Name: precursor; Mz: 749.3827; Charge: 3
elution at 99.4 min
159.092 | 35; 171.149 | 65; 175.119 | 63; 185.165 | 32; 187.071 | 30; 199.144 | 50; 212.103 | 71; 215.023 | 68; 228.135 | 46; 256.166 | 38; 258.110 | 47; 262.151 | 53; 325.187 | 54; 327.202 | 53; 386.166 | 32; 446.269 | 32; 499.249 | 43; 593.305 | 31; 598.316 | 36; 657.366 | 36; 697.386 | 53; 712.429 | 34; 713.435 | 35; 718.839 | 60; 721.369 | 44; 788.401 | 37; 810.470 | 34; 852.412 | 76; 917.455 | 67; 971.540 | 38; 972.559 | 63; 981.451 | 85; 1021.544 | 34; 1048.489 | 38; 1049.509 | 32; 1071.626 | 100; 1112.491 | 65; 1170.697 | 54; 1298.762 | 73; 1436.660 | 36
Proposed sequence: GAGEAIVVLPNLMEMQM[+15.9949]ALSR (99%)
Modified residues: oxidation on M17 | Monoisotopic mass: 2245.1269 Da | Taxon: Ectocarpus siliculosus | Precursor neutral mass: 2245.126 Da | Residues whose order the peaks leave open: G1-A5, P10-L12, A18-L19
Fragment ions: y8 (981.451), y7 (852.412), y8-64 (917.455), y9 (1112.491), y1 (175.119), y12^2 (718.839), int LPN (325.187), y2 (262.151), b8 (697.386), int AGE (258.110), y6 (721.369), b6 (499.249), y9-64 (1048.489), y7-64 (788.401), y12 (1436.660), y6-64 (657.366), b7 (598.316), b9 (810.470), b5 (386.166), y4 (446.269), y5 (593.305)

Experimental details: Sampled organism(s): Ectocarpus siliculosus. Recorded for this sample: strain: Ec32; material: histones from isolated nuclei; extract: acid-extracted histones, SDS-PAGE gel band, protease digest. Proteins were digested with trypsin. MS/MS on Q Exactive HF-X, fragmentation by HCD.